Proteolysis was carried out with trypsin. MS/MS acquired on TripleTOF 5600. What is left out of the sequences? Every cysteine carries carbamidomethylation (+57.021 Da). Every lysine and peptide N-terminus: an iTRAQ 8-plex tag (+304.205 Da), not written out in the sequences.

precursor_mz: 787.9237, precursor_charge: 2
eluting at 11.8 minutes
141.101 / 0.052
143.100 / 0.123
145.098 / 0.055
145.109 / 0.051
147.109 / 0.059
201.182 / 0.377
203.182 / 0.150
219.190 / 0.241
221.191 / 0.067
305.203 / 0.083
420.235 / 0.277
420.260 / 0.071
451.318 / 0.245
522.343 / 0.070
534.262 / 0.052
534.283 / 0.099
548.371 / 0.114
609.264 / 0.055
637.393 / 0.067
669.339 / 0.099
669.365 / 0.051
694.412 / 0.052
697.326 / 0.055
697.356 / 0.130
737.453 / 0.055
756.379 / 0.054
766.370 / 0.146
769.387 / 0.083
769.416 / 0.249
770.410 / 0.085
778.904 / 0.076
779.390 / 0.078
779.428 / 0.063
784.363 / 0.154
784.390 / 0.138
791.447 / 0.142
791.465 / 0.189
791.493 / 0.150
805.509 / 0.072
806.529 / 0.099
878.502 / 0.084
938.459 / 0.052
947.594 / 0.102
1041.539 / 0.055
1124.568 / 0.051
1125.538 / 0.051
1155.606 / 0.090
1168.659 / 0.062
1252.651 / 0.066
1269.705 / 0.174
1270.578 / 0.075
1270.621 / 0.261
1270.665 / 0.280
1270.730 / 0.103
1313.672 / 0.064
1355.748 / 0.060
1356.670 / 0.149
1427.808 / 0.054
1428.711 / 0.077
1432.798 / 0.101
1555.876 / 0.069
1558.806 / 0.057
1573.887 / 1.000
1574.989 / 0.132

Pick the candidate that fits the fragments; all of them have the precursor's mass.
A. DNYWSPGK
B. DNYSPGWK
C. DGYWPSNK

Choice B (DNYSPGWK).

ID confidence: 0.99
Assigned peaks: 420.235 -> b1; 451.318 -> y1; 791.465 -> y4; 766.370 -> b4-H2O; 784.390 -> b4; 697.356 -> b3; 669.339 -> a3; 534.283 -> b2; 1155.606 -> y7; 878.502 -> y5; 778.904 -> p-H2O²⁺; 637.393 -> y2; 756.379 -> a4; 938.459 -> b6; 694.412 -> y3